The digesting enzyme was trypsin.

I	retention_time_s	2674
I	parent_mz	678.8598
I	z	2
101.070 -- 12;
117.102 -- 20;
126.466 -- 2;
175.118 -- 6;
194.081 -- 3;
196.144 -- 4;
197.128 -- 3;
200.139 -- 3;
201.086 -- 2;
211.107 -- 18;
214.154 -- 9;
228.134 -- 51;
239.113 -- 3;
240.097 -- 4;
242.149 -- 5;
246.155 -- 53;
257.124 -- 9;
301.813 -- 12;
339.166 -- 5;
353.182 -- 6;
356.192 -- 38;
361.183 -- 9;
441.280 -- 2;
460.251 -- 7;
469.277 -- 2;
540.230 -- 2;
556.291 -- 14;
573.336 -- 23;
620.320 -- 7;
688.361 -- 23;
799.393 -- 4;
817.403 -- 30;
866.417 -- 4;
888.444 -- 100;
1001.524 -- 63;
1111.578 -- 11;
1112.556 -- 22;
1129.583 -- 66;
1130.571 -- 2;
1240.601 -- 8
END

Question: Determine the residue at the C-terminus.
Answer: Arginine, written R.

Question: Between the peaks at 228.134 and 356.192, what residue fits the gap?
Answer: The gap is 128.058, which matches glutamine (Q), residue mass 128.059.

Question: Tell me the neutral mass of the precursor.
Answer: 1355.705 Da, from (m/z − 1.00728) × 2.

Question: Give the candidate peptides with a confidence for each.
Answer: VQQIAEDLVDAR
Confidence: 99%

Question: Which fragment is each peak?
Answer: 175.118 y1, 246.155 y2, 361.183 y3, 460.251 y4, 573.336 y5, 688.361 y6, 817.403 y7, 888.444 y8, 1001.524 y9, 1129.583 y10, 228.134 b2, 356.192 b3, 469.277 b4, 799.393 y7-H2O, 1112.556 y10-NH3, 556.291 y10-H2O^2, 620.320 y11-H2O^2, 211.107 b2-NH3, 339.166 b3-NH3, 200.139 a2, 441.280 a4, 201.086 int(AE), 214.154 int(QI-CO), 242.149 int(QI), 257.124 int(QQ), 101.070 imm Q